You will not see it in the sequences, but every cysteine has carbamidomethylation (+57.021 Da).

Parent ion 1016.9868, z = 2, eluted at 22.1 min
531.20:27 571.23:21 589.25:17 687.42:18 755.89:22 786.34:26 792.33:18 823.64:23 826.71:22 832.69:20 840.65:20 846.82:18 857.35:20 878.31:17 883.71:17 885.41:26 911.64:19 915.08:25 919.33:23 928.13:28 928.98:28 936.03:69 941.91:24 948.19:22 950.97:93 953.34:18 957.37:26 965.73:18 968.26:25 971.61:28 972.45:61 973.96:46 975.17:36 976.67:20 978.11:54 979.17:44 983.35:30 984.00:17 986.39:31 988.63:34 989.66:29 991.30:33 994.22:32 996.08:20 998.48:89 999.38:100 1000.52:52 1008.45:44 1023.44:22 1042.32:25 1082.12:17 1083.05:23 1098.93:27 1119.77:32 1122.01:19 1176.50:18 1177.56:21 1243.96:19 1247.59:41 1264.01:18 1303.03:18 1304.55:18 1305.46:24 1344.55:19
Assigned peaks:
y5: 531.20
y8 +GPT: 786.34
y9 +A: 857.35
b7: 792.33
b11: 1176.50
b12 +A: 1247.59
b13 +G: 1304.55
b19^2: 950.97
y11-H2O: 1023.44
What it could be:
1) HSNPRAEAELAAGPTPTEAN | 90%
Mods: none
Precursor error: -1.0 ppm
Matched intensity: 15%
Cleavages seen: 6 of 19
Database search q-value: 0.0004
Precursor neutral mass: 2031.959 Da
Residues whose order the peaks leave open: H1-E7, A8-A11, P14-T15, P16-A19

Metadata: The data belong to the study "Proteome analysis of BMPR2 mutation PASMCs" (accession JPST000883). The sample was sourced from Mus musculus. Experimental condition: material: pulmonary artery smooth muscle cells; treatment: hypoxia. Enzyme used for proteolysis: trypsin. The peptides were measured on Orbitrap Fusion ETD. Low-resolution MS/MS; allow 0.5 m/z on fragment masses.